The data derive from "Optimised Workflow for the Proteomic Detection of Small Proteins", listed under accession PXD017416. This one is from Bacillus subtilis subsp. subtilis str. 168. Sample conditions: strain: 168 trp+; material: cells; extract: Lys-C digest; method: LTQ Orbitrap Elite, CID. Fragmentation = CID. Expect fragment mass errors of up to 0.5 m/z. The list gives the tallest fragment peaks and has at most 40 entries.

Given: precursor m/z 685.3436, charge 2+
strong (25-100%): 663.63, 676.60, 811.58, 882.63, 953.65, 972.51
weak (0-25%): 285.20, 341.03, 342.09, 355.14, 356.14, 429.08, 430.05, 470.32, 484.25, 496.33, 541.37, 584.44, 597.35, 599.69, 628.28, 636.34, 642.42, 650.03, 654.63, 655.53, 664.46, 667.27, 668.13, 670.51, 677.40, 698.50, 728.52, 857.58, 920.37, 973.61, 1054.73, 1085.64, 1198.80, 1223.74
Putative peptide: [Carbamyl]-QILDEMLEAHK
Est. probability: 85%
Monoisotopic mass: 1368.6708 Da
Error: +1.4 ppm
Share of listed intensity explained: 36%
Bonds covered: 8 of 10
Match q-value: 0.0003
Source protein: Probable 6-phospho-beta-glucosidase (licH, P46320)
Peaks accounted for: parent-H2O++ = 676.60 | y8 = 972.51 | y9 = 1085.64 | y5 = 597.35 | y7 = 857.58 | b10 = 1223.74 | y10 = 1198.80 | b5 = 642.42 | b2 = 285.20 | y4 = 484.25 | b4-NH3 = 496.33 | y6 = 728.52 | y8 M+1 = 973.61